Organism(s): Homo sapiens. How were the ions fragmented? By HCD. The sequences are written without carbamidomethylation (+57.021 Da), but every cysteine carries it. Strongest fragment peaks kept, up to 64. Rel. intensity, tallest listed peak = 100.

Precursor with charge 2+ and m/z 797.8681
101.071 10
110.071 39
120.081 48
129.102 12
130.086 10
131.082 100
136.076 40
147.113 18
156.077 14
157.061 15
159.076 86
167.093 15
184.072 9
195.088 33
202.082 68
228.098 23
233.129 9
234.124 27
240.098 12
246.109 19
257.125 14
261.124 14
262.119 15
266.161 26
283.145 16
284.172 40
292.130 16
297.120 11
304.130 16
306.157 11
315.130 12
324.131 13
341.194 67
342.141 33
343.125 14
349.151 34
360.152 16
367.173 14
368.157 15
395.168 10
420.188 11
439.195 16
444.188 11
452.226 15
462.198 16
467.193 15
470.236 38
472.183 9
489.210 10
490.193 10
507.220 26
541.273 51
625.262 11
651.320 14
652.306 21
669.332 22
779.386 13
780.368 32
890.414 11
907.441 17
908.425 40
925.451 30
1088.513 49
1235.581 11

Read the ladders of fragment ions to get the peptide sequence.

The precursor has m/z 797.8681 and charge 2+, which gives a neutral mass of 1593.722 Da.

y series, read from the C-terminus, starting from water plus a proton (19.018):
y1 147.113: +128.095 = K
y2 284.172: +137.059 = H
y3 341.194: +57.022 = G
y4 470.236: +129.042 = E
y5 541.273: +71.037 = A
y6 669.332: +128.059 = Q
y8 925.451: +256.119 = a mass that would fit Q + Q
y9 1088.513: +163.062 = Y
y10 1235.581: +147.068 = F
Intact peptide (MH+) less the final y ion: 359.15 = residues not identified by this step

b series read N-terminus first; origin at a proton (1.007):
b2 159.076: +158.069 = possibly A + S, or G + T (order not shown)
b3 246.109: +87.033 = S
b4 360.152: +114.043 = N
b5 507.220: +147.068 = F

These steps get as far as <gap 158.069>SNFY<gap 256.119>QAEGHK, leaving the gaps open.

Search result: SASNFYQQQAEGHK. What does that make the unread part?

The gap of 158.069 is SA, calculated 158.069.
The gap of 256.119 is QQ, calculated 256.117.
Peptide mass: 1593.717 Da (calculated).

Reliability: 0.99
Annotated peaks: 101.071 is Q immonium, 110.071 is H immonium, 120.081 is F immonium, 129.102 is y1-H2O, 130.086 is y1-NH3, 131.082 is a2, 136.076 is Y immonium, 147.113 is y1, 159.076 is b2, 167.093 is int(GH-CO), 184.072 is int(SN-H2O), 195.088 is int(GH), 202.082 is int(SN), 228.098 is b3-H2O, 234.124 is int(NF-CO), 246.109 is b3, 257.125 is int(QQ), 262.119 is int(NF), 266.161 is y2-H2O, 284.172 is y2, 292.130 is int(YQ), 324.131 is int(EGH), 341.194 is y3, 342.141 is b4-H2O, 343.125 is b4-NH3, 349.151 is int(SNF), 360.152 is b4, 395.168 is int(AEGH), 420.188 is int(YQQ), 439.195 is int(FYQ), 452.226 is y4-H2O, 470.236 is y4, 489.210 is b5-H2O, 490.193 is b5-NH3, 507.220 is b5, 541.273 is y5, 651.320 is y6-H2O, 652.306 is y6-NH3, 669.332 is y6, 779.386 is y7-H2O, 780.368 is y7-NH3, 907.441 is y8-H2O, 908.425 is y8-NH3, 925.451 is y8, 1088.513 is y9, 1235.581 is y10